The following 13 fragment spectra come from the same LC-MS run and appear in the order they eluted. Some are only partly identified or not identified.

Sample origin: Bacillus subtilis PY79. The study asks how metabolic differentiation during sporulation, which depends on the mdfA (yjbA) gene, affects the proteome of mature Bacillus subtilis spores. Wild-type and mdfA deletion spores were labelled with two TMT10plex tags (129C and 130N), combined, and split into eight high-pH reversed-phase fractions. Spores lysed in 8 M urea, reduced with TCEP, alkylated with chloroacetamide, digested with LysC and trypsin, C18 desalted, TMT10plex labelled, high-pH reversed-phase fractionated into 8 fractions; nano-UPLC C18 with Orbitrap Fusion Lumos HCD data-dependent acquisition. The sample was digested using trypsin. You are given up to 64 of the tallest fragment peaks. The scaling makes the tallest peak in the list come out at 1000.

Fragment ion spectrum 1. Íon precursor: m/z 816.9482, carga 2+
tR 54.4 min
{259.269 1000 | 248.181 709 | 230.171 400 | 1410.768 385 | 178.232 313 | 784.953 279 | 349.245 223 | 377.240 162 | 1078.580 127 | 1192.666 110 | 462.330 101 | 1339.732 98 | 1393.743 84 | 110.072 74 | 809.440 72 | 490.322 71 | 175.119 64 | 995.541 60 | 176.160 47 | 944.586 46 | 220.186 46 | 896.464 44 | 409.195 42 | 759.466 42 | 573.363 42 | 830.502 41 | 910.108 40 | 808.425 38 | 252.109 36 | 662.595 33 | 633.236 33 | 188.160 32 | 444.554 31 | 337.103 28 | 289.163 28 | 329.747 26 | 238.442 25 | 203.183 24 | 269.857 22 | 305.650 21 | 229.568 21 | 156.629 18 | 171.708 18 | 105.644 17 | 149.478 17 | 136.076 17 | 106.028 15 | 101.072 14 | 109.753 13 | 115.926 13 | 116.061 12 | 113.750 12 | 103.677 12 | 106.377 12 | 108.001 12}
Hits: {"(+229.16)-FIM(+15.99)VSALQAHNR isolated at M+1": "85%"}
PTMs: a TMT 6/10/11-plex tag on the N-terminus and oxidation on M3 | Chemical formula: C69[13C]4H119N20[15N]O19S | Source protein: Uncharacterized sugar epimerase YhfK (yhfK, O07609) | Position in protein: 108-119 | Stretches of unproven order: A6-H10
Peak assignments:
ion	m/z
y1 +R	175.119
y2 +N	289.163
y7	809.440
y8 +S	896.464
y9 +V	995.541
b1 +(+229.16)-F	377.240
b2 +I	490.322
y3-NH3	409.195
y10-CH4SO	1078.580
b3-CH4SO	573.363
b5-CH4SO	759.466
b6-CH4SO	830.502
a1	349.245
a2	462.330
immonium Q	101.072
immonium H	110.072
tag ion	230.171

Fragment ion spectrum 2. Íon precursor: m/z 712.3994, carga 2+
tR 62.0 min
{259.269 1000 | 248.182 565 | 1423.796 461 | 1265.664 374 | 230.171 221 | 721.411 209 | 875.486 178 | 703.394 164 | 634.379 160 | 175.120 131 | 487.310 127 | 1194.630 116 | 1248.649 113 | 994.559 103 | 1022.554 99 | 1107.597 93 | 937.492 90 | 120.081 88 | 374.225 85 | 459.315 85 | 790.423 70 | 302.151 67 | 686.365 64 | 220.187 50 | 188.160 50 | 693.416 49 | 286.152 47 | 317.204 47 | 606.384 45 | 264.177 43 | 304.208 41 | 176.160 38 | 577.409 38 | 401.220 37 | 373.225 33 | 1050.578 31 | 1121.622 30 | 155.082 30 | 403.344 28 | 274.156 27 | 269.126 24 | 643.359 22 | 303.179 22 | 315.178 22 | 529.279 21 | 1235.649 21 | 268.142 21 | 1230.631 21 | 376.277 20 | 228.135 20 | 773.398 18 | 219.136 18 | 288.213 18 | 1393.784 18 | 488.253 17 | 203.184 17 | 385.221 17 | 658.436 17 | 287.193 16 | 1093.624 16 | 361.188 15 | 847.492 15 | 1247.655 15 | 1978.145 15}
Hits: {"(+229.16)-SGLFSPGFVQR": "99%"}
PTMs: a TMT 6/10/11-plex tag on the N-terminus | Chemical formula: C63[13C]4H103N16[15N]O17 | Source protein: Spore germination lipase LipC (lipC, P42969) | Position in protein: 18-28 | Specificity: one end was not made by the enzyme | Stretches of unproven order: P6-G7
Peak assignments:
ion	m/z
y1 +R	175.120
y2 +Q	303.179
y6	703.394
y7 +S	790.423
y8 +F	937.492
y9 +L	1050.578
y10 +G	1107.597
b1 +(+229.16)-S	317.204
b2 +G	374.225
b3 +L	487.310
b4 +F	634.379
b5 +S	721.411
b7 +PG	875.486
b8 +F	1022.554
b9 +V	1121.622
y2-NH3	286.152
y3-NH3	385.221
y6-NH3	686.365
y7-NH3	773.398
a3	459.315
a4	606.384
a5	693.416
a7	847.492
a8	994.559
a9	1093.624
p	1423.796
internal PGF	302.151
internal PGFV	401.220
internal PGFVQ	529.279
immonium F	120.081
tag ion	230.171

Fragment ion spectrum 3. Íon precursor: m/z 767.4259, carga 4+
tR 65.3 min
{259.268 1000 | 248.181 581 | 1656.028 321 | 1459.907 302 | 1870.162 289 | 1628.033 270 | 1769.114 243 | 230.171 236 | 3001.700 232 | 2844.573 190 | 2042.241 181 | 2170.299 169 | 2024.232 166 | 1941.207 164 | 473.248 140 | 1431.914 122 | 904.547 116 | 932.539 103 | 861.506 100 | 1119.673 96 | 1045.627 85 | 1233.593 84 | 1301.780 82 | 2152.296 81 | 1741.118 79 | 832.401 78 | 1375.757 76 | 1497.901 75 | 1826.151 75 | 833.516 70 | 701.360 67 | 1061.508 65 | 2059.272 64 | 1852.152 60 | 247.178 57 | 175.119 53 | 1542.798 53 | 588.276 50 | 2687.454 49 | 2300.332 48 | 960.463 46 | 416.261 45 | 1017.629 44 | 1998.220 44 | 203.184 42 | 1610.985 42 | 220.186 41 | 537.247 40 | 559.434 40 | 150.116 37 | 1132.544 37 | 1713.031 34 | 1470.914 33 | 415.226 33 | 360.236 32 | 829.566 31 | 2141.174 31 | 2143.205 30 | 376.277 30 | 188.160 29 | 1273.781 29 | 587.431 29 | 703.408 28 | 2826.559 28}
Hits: {"(+229.16)-K(+229.16)C(+57.02)NALGK(+229.16)PVITATQMLDSM(+15.99)QR isolated at M+1": "95%"}
PTMs: a TMT 6/10/11-plex tag on the N-terminus, a TMT 6/10/11-plex tag on K1, carbamidomethylation on C2, a TMT 6/10/11-plex tag on K7 and oxidation on M19 | Chemical formula: C122[13C]12H232N33[15N]3O38S3 | Source protein: Pyruvate kinase (pyk, P80885) | Position in protein: 266-286 | Stretches of unproven order: C2-N3, G6-K7, P8-V9, M15-D17, S18-Q20
Peak assignments:
ion	m/z
y1 +R	175.119
y4 +SM(+15.99)Q	537.247
b1 +(+229.16)-K(+229.16)	587.431
b3 +C(+57.02)N	861.506
b4 +A	932.539
b5 +L	1045.627
b7 +GK(+229.16)	1459.907
b9 +PV	1656.028
b10 +I	1769.114
b11 +T	1870.162
b12 +A	1941.207
b13 +T	2042.241
b14 +Q	2170.299
y4-CH4SO	473.248
y5-CH4SO	588.276
y6-CH4SO	701.360
y7-CH4SO	832.401
y8-CH4SO	960.463
y9-CH4SO	1061.508
y10-CH4SO	1132.544
y11-CH4SO	1233.593
y14-CH4SO	1542.798
b11-H2O	1852.152
b13-H2O	2024.232
b14-H2O	2152.296
a1	559.434
a3	833.516
a4	904.547
a5	1017.629
a7	1431.914
a9	1628.033
a10	1741.118
tag ion	230.171

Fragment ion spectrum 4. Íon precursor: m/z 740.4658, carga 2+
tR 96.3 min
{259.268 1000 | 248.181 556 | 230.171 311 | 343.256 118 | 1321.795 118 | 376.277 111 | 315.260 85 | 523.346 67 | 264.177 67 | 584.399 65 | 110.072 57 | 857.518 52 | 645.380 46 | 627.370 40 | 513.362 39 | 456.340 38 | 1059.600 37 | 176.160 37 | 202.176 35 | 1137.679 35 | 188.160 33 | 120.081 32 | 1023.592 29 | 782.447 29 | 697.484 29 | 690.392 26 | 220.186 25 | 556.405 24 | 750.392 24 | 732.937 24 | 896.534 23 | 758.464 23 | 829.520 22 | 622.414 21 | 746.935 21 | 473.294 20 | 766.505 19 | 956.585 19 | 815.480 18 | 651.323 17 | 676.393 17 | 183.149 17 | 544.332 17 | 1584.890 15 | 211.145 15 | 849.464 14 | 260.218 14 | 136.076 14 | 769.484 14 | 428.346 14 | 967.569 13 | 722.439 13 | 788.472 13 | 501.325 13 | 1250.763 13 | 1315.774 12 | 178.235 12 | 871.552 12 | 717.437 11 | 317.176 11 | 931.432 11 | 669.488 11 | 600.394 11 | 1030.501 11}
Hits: {"(+229.16)-LLGALC(+57.02)VFK(+229.16) isolated at M+1": "99%"}
PTMs: a TMT 6/10/11-plex tag on the N-terminus, carbamidomethylation on C6 and a TMT 6/10/11-plex tag on K9 | Chemical formula: C64[13C]8H121N13[15N]2O15S | Source protein: Putative sigma L-dependent transcriptional regulator YqiR (yqiR, P54529) | Position in protein: 208-216 | Stretches of unproven order: none
Peak assignments:
ion	m/z
y1 +K(+229.16)	376.277
y2 +F	523.346
y3 +V	622.414
y4 +C(+57.02)	782.447
y7 +GAL	1023.592
b1 +(+229.16)-L	343.256
b2 +L	456.340
b3 +G	513.362
b4 +A	584.399
b5 +L	697.484
b6 +C(+57.02)	857.518
b7 +V	956.585
a1	315.260
a2	428.346
a4	556.405
a5	669.488
a6	829.520
immonium F	120.081
tag ion	230.171

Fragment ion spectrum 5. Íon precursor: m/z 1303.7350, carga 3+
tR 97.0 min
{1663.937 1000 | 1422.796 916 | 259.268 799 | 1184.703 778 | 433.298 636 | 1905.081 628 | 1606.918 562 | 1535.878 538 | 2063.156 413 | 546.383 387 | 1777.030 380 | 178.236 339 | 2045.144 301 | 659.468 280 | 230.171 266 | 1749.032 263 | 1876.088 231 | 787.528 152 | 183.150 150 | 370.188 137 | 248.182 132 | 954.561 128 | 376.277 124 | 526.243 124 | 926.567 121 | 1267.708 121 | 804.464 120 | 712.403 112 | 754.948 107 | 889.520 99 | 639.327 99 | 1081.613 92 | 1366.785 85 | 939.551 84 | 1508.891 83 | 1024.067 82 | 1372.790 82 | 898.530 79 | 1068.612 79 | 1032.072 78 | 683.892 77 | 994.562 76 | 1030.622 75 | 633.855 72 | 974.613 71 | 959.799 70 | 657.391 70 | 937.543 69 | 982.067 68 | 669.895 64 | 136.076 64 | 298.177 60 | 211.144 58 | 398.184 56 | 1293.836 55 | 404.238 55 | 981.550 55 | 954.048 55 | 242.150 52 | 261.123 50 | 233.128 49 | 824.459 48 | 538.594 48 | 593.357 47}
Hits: {"(+229.16)-SSPRPSIPAGSVGIAGLQTGVYPISTPGGWQLIGK(+229.16) isolated at M+2": "99%"}
PTMs: a TMT 6/10/11-plex tag on the N-terminus and a TMT 6/10/11-plex tag on K35 | Chemical formula: C172[13C]8H290N44[15N]2O50 | Source protein: 5-oxoprolinase subunit B (pxpB, P60495) | Position in protein: 166-200 | Stretches of unproven order: S1-S2, P3-R4, P5-I7, P8-S11, V12-G13, T19-G20, Y22-I24, S25-T26, P27-G28, G29-W30
Peak assignments:
ion	m/z
y1 +K(+229.16)	376.277
y2 +G	433.298
y3 +I	546.383
y4 +L	659.468
y5 +Q	787.528
y7 +GW	1030.622
y9 +PG	1184.703
y11 +ST	1372.790
b2 +(+229.16)-SS	404.238
b4 +PR	657.391
b7 +PSI	954.561
b11²⁺	633.855
b13 +VG	1422.796
b14 +I	1535.878
b15 +A	1606.918
b16 +G	1663.937
b17 +L	1777.030
b18 +Q	1905.081
b20 +TG	2063.156
b20²⁺	1032.072
b21²⁺ +V	1081.613
b19-H2O²⁺	994.562
b20-H2O	2045.144
a7	926.567
a17	1749.032
internal IP-CO	183.150
internal IP	211.144
internal YP-CO	233.128
internal LQ	242.150
internal YP	261.123
internal PSI	298.177
internal PGGW	398.184
internal PGGWQ	526.243
internal PGGWQL	639.327
immonium Y	136.076
tag ion	230.171

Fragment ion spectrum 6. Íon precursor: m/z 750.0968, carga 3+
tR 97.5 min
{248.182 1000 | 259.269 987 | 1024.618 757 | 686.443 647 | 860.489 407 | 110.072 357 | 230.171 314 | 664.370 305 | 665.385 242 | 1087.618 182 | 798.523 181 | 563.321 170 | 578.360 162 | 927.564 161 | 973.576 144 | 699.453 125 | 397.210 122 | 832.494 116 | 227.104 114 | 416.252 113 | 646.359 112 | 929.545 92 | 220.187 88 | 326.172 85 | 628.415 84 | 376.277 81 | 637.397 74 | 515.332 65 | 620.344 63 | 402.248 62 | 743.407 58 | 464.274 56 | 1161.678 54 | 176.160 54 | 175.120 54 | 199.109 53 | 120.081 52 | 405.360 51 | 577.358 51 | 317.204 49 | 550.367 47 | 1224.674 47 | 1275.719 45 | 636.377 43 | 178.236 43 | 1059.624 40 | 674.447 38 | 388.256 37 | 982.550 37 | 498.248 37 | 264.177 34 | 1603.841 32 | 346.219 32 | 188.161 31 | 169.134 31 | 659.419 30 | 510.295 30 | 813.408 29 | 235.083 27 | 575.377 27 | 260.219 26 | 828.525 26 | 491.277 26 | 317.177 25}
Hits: {"(+229.16)-WFTPVINHPEVAILGIGR": "99%"}
PTMs: a TMT 6/10/11-plex tag on the N-terminus | Chemical formula: C104[13C]4H167N26[15N]O25 | Source protein: Dihydrolipoyllysine-residue acetyltransferase component of pyruvate dehydrogenase complex (pdhC, P21883) | Position in protein: 370-387 | Specificity: one end was not made by the enzyme | Stretches of unproven order: P4-V5, G15-G17
Peak assignments:
ion	m/z
y1 +R	175.120
y4 +GIG	402.248
y5 +L	515.332
y6 +I	628.415
y7 +A	699.453
y8 +V	798.523
y9 +E	927.564
y10 +P	1024.618
y11 +H	1161.678
y12 +N	1275.719
b1 +(+229.16)-W	416.252
b2 +F	563.321
b3 +T	664.370
b5 +PV	860.489
b6 +I	973.576
b7 +N	1087.618
b8 +H	1224.674
b3-H2O	646.359
b4-H2O	743.407
b12-NH3	1603.841
a1	388.256
a3	636.377
a5	832.494
a7	1059.624
internal TP	199.109
internal PE	227.104
internal PEV	326.172
internal PEVA	397.210
internal PEVAI	510.295
immonium H	110.072
immonium F	120.081
tag ion	230.171

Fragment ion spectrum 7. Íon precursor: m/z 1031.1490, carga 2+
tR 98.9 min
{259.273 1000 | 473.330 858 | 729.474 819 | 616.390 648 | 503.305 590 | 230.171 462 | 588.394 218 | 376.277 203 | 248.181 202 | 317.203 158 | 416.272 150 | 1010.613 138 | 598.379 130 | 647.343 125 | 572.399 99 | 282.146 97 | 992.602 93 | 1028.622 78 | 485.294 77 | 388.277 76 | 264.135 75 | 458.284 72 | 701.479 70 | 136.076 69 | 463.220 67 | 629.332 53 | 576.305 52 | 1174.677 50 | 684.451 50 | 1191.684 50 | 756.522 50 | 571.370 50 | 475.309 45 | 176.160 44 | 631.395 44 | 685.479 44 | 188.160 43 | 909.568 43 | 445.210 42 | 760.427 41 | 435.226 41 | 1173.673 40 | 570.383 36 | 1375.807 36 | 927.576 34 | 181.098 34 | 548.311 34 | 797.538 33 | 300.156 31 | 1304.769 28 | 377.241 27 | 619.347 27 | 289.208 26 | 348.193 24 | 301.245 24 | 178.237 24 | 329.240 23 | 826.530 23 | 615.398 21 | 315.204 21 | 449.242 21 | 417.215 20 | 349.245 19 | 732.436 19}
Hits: {"(+229.16)-SVSLLPTTYIAIVPK(+229.16) isolated at M+1": "99%"}
PTMs: a TMT 6/10/11-plex tag on the N-terminus and a TMT 6/10/11-plex tag on K15 | Chemical formula: C92[13C]8H168N18[15N]2O25 | Source protein: Lactate utilization protein C (lutC, O32259) | Position in protein: 164-178 | Stretches of unproven order: none
Peak assignments:
ion	m/z
y1 +K(+229.16)	376.277
y2 +P	473.330
y3 +V	572.399
y4 +I	685.479
y5 +A	756.522
b1 +(+229.16)-S	317.203
b2 +V	416.272
b3 +S	503.305
b4 +L	616.390
b5 +L	729.474
b6 +P	826.530
b7 +T	927.576
b8 +T	1028.622
b9 +Y	1191.684
b10 +I	1304.769
b11 +A	1375.807
b3-H2O	485.294
b4-H2O	598.379
b7-H2O	909.568
b8-H2O	1010.613
b9-H2O	1173.673
a1	289.208
a2	388.277
a3	475.309
a4	588.394
a5	701.479
internal PTT-H2O	282.146
internal PTT	300.156
internal YIA	348.193
internal TYIA	449.242
internal PTTY	463.220
internal PTTYI	576.305
internal PTTYIA	647.343
immonium Y	136.076
tag ion	230.171
b9-H2O 13C	1174.677

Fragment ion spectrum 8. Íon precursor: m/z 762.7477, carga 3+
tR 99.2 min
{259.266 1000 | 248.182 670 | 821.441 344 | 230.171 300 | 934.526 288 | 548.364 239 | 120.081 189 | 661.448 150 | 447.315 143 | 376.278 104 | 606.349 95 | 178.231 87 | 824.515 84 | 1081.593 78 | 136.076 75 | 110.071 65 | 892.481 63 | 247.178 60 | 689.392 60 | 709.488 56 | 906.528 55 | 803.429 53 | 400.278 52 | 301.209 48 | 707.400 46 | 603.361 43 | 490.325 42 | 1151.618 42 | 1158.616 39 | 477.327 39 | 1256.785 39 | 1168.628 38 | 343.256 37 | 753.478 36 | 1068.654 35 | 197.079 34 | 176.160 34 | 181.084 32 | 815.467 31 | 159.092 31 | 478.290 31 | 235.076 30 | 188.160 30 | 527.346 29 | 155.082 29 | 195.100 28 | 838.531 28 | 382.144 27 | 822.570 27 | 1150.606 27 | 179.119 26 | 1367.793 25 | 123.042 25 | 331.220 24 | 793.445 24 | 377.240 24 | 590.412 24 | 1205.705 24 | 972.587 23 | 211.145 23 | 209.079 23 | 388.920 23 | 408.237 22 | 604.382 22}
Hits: {"(+229.16)-TFQTNIFSM(+15.99)FYLTK(+229.16)A": "99%"}
PTMs: a TMT 6/10/11-plex tag on the N-terminus, oxidation on M9 and a TMT 6/10/11-plex tag on K14 | Chemical formula: C102[13C]8H166N20[15N]2O28S | Source protein: Uncharacterized oxidoreductase YhxC (yhxC, P40397) | Position in protein: 147-161 | Specificity: one end was not made by the enzyme | Stretches of unproven order: M9-F10, K14-A15
Peak assignments:
ion	m/z
y2 +K(+229.16)A	447.315
y3 +T	548.364
y4 +L	661.448
y5 +Y	824.515
b1 +(+229.16)-T	331.220
b2 +F	478.290
b3 +Q	606.349
b4 +T	707.400
b5 +N	821.441
b6 +I	934.526
b7 +F	1081.593
b8 +S	1168.628
b4-H2O	689.392
b5-H2O	803.429
a5	793.445
a6	906.528
internal FSM(+15.99)	382.144
immonium F	120.081
immonium Y	136.076
tag ion	230.171

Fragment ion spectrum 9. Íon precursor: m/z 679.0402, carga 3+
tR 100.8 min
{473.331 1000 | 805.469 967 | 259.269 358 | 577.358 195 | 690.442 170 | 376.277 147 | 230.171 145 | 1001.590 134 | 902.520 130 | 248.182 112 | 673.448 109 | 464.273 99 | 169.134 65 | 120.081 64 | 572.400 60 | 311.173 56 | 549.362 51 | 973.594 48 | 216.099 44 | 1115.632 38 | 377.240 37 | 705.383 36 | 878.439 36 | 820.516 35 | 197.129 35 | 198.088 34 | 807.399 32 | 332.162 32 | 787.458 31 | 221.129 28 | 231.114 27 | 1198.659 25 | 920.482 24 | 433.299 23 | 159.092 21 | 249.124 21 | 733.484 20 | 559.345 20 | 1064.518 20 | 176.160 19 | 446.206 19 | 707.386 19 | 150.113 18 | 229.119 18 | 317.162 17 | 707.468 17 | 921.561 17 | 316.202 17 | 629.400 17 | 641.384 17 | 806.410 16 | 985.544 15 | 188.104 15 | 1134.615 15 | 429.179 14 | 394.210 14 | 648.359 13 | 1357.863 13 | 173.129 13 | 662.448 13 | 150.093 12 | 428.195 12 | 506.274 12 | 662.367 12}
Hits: {"(+229.16)-GM(+15.99)LTGPVTILNWSFPR isolated at M+1": "35%"}
Peak assignments:
ion	m/z
y4	506.274
y6 +NW	806.410
b4	648.359
b5 +G	705.383
b9	1115.632
b5-CH4SO	641.384
immonium F	120.081
immonium W	159.092
tag ion	230.171

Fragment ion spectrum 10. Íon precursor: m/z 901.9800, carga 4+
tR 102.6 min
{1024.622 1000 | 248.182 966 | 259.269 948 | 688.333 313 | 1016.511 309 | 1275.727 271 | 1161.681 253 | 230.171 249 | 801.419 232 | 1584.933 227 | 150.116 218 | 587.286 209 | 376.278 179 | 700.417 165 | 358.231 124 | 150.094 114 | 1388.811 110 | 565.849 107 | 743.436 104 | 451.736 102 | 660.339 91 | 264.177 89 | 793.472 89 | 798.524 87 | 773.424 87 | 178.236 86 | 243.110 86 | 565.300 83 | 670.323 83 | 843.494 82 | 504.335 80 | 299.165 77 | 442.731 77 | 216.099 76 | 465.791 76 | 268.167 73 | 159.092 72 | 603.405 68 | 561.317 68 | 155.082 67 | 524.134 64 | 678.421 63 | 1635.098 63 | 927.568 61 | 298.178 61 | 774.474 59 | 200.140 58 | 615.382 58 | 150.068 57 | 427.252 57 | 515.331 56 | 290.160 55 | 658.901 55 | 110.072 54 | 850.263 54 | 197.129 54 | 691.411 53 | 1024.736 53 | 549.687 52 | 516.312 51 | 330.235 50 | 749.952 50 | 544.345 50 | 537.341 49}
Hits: {"(+229.16)-GAS(-18.01)C(+57.02)TITNIGSAGGQWFTPVINHPEVAILGIGR": "40%"}
Peak assignments:
ion	m/z
y5	515.331
y8 +VAI	798.524
y9 +E	927.568
y10 +P	1024.622
y11 +H	1161.681
y12 +N	1275.727
y13 +I	1388.811
y15 +PV	1584.933
y16²⁺ +T	843.494
b2 +(+229.16)-GA	358.231
b3 +S(-18.01)	427.252
b4 +C(+57.02)	587.286
b5 +T	688.333
b6 +I	801.419
b8 +TN	1016.511
b5-H2O	670.323
a2	330.235
a5	660.339
a6	773.424
internal GSA	216.099
internal GGQ	243.110
internal TPV	298.178
internal PVINH	561.317
immonium H	110.072
immonium W	159.092
tag ion	230.171

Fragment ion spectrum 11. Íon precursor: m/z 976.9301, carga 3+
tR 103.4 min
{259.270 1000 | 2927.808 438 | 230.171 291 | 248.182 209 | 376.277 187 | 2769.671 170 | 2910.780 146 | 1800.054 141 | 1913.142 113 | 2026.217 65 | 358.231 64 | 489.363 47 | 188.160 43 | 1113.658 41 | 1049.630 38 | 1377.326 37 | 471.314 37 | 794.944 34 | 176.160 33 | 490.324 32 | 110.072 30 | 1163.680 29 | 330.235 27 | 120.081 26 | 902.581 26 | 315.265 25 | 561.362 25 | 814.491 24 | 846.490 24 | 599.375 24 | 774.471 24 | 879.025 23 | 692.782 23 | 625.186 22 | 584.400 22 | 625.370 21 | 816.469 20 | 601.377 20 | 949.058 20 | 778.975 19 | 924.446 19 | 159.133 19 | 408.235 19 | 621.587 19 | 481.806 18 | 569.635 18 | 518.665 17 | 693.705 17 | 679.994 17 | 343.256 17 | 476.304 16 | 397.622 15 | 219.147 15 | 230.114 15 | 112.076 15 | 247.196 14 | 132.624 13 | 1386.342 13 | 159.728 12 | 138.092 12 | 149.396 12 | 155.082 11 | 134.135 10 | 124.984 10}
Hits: {"(+229.16)-QILTEN(+0.98)RDK(+229.16)LELIAQTLLK(+229.16) isolated at M+1": "90%"}
PTMs: a TMT 6/10/11-plex tag on the N-terminus, deamidation on N6, a TMT 6/10/11-plex tag on K9 and a TMT 6/10/11-plex tag on K19 | Chemical formula: C123[13C]12H234N29[15N]3O38 | Source protein: ATP-dependent zinc metalloprotease FtsH (ftsH, P37476) | Position in protein: 570-588 | Stretches of unproven order: T4-E5, N6-E11, A14-T16
Peak assignments:
ion	m/z
y1 +K(+229.16)	376.277
y2 +L	489.363
y6	902.581
b1 +(+229.16)-Q	358.231
b2 +I	471.314
b3 +L	584.400
b5 +TE	814.491
b11	1800.054
b12 +L	1913.142
b13 +I	2026.217
b16²⁺ +AQT	1163.680
y15-NH3²⁺	1113.658
a1	330.235
p	2927.808
tag ion	230.171

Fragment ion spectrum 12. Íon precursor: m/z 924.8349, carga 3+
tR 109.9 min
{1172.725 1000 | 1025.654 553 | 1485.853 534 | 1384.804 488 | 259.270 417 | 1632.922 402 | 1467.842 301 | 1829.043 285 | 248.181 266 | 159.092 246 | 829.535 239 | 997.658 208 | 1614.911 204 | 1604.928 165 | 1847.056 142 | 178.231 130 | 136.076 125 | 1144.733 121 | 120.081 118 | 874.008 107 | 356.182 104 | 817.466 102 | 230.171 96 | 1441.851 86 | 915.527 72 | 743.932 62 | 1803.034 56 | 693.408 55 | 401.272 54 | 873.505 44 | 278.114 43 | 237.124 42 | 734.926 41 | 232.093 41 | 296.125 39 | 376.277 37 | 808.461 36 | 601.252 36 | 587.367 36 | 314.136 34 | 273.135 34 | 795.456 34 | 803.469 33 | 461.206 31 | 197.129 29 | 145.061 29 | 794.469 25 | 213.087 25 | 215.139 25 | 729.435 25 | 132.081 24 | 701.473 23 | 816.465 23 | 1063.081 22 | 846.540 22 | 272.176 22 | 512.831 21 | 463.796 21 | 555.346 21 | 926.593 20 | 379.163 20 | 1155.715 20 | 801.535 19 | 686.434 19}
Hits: {"(+229.16)-K(+229.16)NQPVFPDTFLTYNWLVSGS isolated at M+1": "85%", "(+229.16)-K(+229.16)NQPVFPDTFLTYN(+0.98)WLVSGS": "10%"}
PTMs: a TMT 6/10/11-plex tag on the N-terminus and a TMT 6/10/11-plex tag on K1 | Chemical formula: C125[13C]8H197N27[15N]2O35 | Source protein: Bis(5'-nucleosyl)-tetraphosphatase, symmetrical (yqeK, P54456) | Position in protein: 167-186 | Stretches of unproven order: K1-N2, P7-D8, Y13-S20
Peak assignments, taking the likeliest candidate:
ion	m/z
b2 +(+229.16)-K(+229.16)N	701.473
b3 +Q	829.535
b4 +P	926.593
b4²⁺	463.796
b5 +V	1025.654
b6 +F	1172.725
b8 +PD	1384.804
b9 +T	1485.853
b10 +F	1632.922
b11²⁺ +L	873.505
b12 +T	1847.056
y2-H2O	145.061
y3-H2O	232.093
b9-H2O	1467.842
b10-H2O	1614.911
b12-H2O	1829.043
a3	801.535
a5	997.658
a6	1144.733
a10	1604.928
internal PV	197.129
internal PD	213.087
internal LT	215.139
internal YN	278.114
internal PDT-H2O	296.125
internal PDT	314.136
internal TYN	379.163
internal FPDT	461.206
immonium F	120.081
immonium Y	136.076
immonium W	159.092
tag ion	230.171
b11²⁺ 13C	874.008

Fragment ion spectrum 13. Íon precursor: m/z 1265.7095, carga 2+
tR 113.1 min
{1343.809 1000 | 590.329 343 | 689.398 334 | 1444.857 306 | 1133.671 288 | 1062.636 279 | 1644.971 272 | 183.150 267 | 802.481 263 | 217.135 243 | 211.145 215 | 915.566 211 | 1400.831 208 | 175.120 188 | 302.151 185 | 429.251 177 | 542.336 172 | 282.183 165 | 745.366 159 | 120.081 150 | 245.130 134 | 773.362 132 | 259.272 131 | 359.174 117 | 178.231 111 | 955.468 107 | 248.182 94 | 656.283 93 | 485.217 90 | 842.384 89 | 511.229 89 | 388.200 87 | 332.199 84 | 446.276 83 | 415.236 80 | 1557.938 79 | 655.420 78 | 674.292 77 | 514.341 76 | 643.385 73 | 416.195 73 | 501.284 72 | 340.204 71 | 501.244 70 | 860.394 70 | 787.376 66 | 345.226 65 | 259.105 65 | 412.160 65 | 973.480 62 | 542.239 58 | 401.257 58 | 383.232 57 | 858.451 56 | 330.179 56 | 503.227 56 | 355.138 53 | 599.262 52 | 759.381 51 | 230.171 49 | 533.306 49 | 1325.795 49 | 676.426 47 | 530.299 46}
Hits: {"LPFGGGSGGGVSITPIAFLIVGSTGIR": "99%"}
PTMs: none | Chemical formula: C116H188N30O33 | Source protein: Uncharacterized spore protein YtfJ (ytfJ, O34806) | Position in protein: 75-101 | Stretches of unproven order: L1-P2, F3-G4, G5-G10, P15-I16, G25-I26
Peak assignments:
ion	m/z
y1 +R	175.120
y3 +GI	345.226
y4 +T	446.276
y5 +S	533.306
y6 +G	590.329
y7 +V	689.398
y8 +I	802.481
y9 +L	915.566
y10 +F	1062.636
y11 +A	1133.671
y13 +PI	1343.809
y14 +T	1444.857
y15 +I	1557.938
y16 +S	1644.971
b2 +LP	211.145
b4 +FG	415.236
b10	787.376
b12 +VS	973.480
y4-NH3	429.251
y13-H2O	1325.795
b3-H2O	340.204
b12-H2O	955.468
a2	183.150
a10	759.381
internal PF-CO	217.135
internal PF	245.130
internal GGGS	259.105
internal PIA	282.183
internal PFG	302.151
internal IAF	332.199
internal PFGG	359.174
internal TPIA	383.232
internal PFGGG	416.195
internal PFGGGS	503.227
internal PIAFL	542.336
internal PIAFLI	655.420
immonium F	120.081